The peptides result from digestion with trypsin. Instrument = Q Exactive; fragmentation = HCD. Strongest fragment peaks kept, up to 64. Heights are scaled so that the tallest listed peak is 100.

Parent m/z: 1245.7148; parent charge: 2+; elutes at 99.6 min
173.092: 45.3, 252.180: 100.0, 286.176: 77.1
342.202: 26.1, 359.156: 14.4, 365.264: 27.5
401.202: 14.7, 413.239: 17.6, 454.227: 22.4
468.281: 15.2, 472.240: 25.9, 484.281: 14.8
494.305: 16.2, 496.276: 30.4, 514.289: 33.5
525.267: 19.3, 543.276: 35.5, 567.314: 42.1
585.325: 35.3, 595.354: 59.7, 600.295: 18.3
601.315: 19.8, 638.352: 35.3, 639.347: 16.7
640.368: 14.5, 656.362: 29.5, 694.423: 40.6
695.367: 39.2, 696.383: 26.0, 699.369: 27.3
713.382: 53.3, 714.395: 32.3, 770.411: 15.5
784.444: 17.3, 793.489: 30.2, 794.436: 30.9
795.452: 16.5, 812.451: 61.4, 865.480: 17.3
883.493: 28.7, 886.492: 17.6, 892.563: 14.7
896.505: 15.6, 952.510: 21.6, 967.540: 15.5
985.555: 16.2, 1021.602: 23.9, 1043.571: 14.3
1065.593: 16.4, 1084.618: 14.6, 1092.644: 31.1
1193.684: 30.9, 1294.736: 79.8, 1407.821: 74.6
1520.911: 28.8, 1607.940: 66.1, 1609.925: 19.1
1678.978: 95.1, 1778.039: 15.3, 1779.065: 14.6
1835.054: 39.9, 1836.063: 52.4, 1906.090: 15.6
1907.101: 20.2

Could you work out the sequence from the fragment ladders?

Charge 2+ and m/z 1245.7148 put the neutral mass of the precursor at 2489.415 Da.

y series (read from the C-terminus; start 19.018, water plus a proton):
y? 252.180: +233.162 = residues not identified by this step
y? 365.264: +113.084 = L/I
y? 494.305: +129.041 = E
y? 595.354: +101.049 = T
y? 694.423: +99.069 = V
y? 793.489: +99.066 = V
y? 892.563: +99.074 = V
y? 1021.602: +129.039 = E
y? 1092.644: +71.042 = A
y? 1193.684: +101.040 = T
y? 1294.736: +101.052 = T
y? 1407.821: +113.085 = L/I
y? 1520.911: +113.090 = L/I
y? 1607.940: +87.029 = S
y? 1678.978: +71.038 = A
y? 1778.039: +99.061 = V
y? 1835.054: +57.015 = G
y? 1906.090: +71.036 = A
Remainder from the last y ion to MH+: 584.33 = residues not identified by this step

b ions in order from the N-terminus, measured from a proton (1.007):
b2 173.092: +172.085 = a gap that could be A + T
b3 286.176: +113.084 = L/I
b5 514.289: +228.113 = a gap that could be D + L/I, or E + V, or M + P
b6 585.325: +71.036 = A
b7 656.362: +71.037 = A
b8 713.382: +57.020 = G
b9 812.451: +99.069 = V
b10 883.493: +71.042 = A

That gives [gap 172.085]L[gap 228.113]AAGVASLLTTAEVVVTEL[gap 233.162]; these steps do not settle the rest. Any L could be I.

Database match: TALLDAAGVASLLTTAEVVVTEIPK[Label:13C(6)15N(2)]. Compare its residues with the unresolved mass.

Gap 172.085 -> TA (172.085)
Gap 228.113 -> LD (228.111)
Gap 233.162 -> PK[Label:13C(6)15N(2)] (233.162)
Calculated mass 2489.408 Da; observed 2489.415 Da.

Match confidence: firm
Peak annotations: 252.180 (y2), 365.264 (y3), 494.305 (y4), 595.354 (y5), 694.423 (y6), 793.489 (y7), 892.563 (y8), 1021.602 (y9), 1092.644 (y10), 1193.684 (y11), 1294.736 (y12), 1407.821 (y13), 1520.911 (y14), 1607.940 (y15), 1678.978 (y16), 1778.039 (y17), 1835.054 (y18), 1906.090 (y19), 173.092 (b2), 286.176 (b3), 514.289 (b5), 585.325 (b6), 656.362 (b7), 713.382 (b8), 812.451 (b9), 883.493 (b10), 496.276 (b5-H2O), 567.314 (b6-H2O), 638.352 (b7-H2O), 695.367 (b8-H2O), 794.436 (b9-H2O), 865.480 (b10-H2O), 952.510 (b11-H2O), 1065.593 (b12-H2O), 342.202 (internal LLD), 401.202 (internal TAEV), 413.239 (internal ALLD), 1836.063 (y18 M+1), 1907.101 (y19 M+1)